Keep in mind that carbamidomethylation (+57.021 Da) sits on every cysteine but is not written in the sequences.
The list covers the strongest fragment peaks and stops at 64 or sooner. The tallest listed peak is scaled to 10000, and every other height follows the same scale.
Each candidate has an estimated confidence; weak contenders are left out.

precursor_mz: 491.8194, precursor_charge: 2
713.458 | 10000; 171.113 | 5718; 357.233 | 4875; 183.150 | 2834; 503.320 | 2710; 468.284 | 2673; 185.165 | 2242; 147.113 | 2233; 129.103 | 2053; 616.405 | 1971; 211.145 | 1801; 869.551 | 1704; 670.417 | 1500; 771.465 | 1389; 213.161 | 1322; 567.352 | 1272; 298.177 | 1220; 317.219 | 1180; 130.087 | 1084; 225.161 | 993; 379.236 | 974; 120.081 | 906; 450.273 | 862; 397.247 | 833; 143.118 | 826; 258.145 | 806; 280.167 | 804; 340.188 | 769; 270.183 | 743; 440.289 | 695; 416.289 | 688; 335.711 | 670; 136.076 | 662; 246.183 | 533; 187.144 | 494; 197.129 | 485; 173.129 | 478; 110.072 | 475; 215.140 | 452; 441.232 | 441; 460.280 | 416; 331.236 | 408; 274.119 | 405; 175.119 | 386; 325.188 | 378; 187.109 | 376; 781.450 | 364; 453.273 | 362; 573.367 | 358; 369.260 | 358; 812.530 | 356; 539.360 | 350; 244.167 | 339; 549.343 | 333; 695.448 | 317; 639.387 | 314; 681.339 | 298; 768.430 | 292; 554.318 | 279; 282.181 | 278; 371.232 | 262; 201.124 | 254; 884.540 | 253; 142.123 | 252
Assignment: [Acetyl]-KVPVKEIK
How sure: 50%
Could also be: K[Acetyl]VPVKEIK, probability 40%
Too few site-determining ions to place the modification firmly.
From protein: Probable ATP-dependent RNA helicase DDX10 (DDX10, Q13206)
Taxon: Homo sapiens
Neutral mass: 981.624 Da
Peak annotations for the first candidate:
713.458 | 10000 y6; 171.113 | 5718 b1; 357.233 | 4875 y6++; 183.150 | 2834 ?; 503.320 | 2710 ?; 468.284 | 2673 ?; 185.165 | 2242 ?; 147.113 | 2233 y1; 129.103 | 2053 y1-H2O; 616.405 | 1971 y5; 211.145 | 1801 ?; 869.551 | 1704 ?; 670.417 | 1500 ?; 771.465 | 1389 ?; 213.161 | 1322 ?; 567.352 | 1272 int. PVKEI; 298.177 | 1220 ?; 317.219 | 1180 ?; 130.087 | 1084 y1-NH3; 225.161 | 993 ?; 379.236 | 974 ?; 120.081 | 906 ?; 450.273 | 862 ?; 397.247 | 833 ?; 143.118 | 826 a1; 258.145 | 806 ?; 280.167 | 804 ?; 340.188 | 769 ?; 270.183 | 743 b2; 440.289 | 695 ?; 416.289 | 688 ?; 335.711 | 670 ?; 136.076 | 662 ?; 246.183 | 533 ?; 187.144 | 494 ?; 197.129 | 485 ?; 173.129 | 478 ?; 110.072 | 475 ?; 215.140 | 452 ?; 441.232 | 441 ?; 460.280 | 416 ?; 331.236 | 408 ?; 274.119 | 405 ?; 175.119 | 386 ?; 325.188 | 378 ?; 187.109 | 376 ?; 781.450 | 364 ?; 453.273 | 362 ?; 573.367 | 358 ?; 369.260 | 358 ?; 812.530 | 356 y7; 539.360 | 350 ?; 244.167 | 339 ?; 549.343 | 333 ?; 695.448 | 317 y6-H2O; 639.387 | 314 ?; 681.339 | 298 ?; 768.430 | 292 ?; 554.318 | 279 ?; 282.181 | 278 ?; 371.232 | 262 y3-H2O; 201.124 | 254 ?; 884.540 | 253 ?; 142.123 | 252 ?

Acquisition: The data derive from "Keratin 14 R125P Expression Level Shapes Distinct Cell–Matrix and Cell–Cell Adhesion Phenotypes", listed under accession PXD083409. The analysed material came from Homo sapiens. Cells grown 72 h, crosslinked with DTBP, lysed in RIPA, cell bodies washed off, adhesion complexes scraped, acetone-precipitated, in-gel trypsin digested; nanoLC-MS/MS (UltiMate 3000, Q Exactive HF, 60 min gradient), Mascot/Scaffold spectral counting. Enzyme used for proteolysis: trypsin. The data come from Q Exactive HF.